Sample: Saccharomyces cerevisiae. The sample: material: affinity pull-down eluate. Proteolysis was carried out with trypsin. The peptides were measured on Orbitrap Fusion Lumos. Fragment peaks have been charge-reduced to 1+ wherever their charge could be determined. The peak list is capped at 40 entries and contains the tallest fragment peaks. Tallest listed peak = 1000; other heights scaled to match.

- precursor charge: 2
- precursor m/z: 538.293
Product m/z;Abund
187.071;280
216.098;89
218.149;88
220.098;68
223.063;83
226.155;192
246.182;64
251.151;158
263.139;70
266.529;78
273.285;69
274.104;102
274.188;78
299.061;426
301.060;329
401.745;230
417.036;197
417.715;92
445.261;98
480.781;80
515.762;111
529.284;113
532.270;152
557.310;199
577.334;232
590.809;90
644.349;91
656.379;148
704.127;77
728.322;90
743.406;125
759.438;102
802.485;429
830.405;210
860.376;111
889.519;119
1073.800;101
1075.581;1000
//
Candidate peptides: {"DASPKPYAVK": "very high"}
PTMs: none
Calculated mass: 1074.5710 Da
Bonds covered: 5 of 9
Precursor neutral mass: 1074.571 Da
Cleavage: one end was not made by the enzyme
Annotation:
- 187.071: b2
- 246.182: y2
- 274.104: b3
- 401.745: y7^2+
- 445.261: y8^2+
- 480.781: y9^2+
- 529.284: precursor-H2O^2+
- 557.310: internal PKPYA
- 577.334: y5
- 656.379: internal PKPYAV
- 802.485: y7
- 830.405: b8
- 889.519: y8
- 1075.581: precursor